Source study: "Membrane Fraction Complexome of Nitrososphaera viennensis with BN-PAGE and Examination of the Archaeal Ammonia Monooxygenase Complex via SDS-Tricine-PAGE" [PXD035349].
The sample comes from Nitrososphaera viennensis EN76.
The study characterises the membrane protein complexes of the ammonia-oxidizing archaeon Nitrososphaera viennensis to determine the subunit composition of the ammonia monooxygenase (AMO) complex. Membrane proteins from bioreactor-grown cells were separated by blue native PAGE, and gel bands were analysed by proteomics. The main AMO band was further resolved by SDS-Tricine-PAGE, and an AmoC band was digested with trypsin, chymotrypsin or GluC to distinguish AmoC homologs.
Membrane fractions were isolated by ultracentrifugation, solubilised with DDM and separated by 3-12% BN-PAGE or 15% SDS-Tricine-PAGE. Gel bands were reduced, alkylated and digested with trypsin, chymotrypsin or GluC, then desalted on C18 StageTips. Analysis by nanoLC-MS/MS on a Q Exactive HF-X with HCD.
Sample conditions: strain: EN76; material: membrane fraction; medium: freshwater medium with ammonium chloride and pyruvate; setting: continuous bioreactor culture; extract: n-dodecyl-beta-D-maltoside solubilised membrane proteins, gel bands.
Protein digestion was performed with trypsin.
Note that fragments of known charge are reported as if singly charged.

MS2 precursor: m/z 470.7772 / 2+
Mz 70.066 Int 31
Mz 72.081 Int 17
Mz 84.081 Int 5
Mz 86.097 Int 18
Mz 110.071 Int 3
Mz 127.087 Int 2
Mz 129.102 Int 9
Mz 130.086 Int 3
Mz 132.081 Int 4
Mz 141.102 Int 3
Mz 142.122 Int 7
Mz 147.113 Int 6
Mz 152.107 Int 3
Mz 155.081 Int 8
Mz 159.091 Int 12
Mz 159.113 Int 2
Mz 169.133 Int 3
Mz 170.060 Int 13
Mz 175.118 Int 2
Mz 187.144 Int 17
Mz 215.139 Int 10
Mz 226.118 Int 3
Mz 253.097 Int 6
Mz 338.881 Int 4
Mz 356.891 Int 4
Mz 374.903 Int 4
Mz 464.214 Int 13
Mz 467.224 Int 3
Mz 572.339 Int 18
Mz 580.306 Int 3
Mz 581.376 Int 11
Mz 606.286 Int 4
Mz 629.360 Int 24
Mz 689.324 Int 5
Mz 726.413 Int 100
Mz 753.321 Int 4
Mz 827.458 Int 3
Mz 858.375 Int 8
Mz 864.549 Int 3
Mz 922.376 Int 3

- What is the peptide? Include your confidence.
  LTPGPSQLK
Estimated probability: 99%

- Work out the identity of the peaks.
  immonium P (70.07), immonium K-NH3 (84.08), immonium L/I (86.10), int(PG-CO) (127.09), y1-H2O (129.10), y1-NH3 (130.09), y1 (147.11), int(PG) (155.08), a2 (187.14), b2 (215.14), int(PGPSQ) (467.22), y5 (572.34), int(PGPSQL) (580.31), y6 (629.36), y7 (726.41), y8 (827.46)

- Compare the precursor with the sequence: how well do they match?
  Calculation gives m/z 470.7767, hence an error of +1.0 ppm.

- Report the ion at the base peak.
  It is y7 at m/z 726.413: the last 7 residues (PGPSQLK), charge 1+.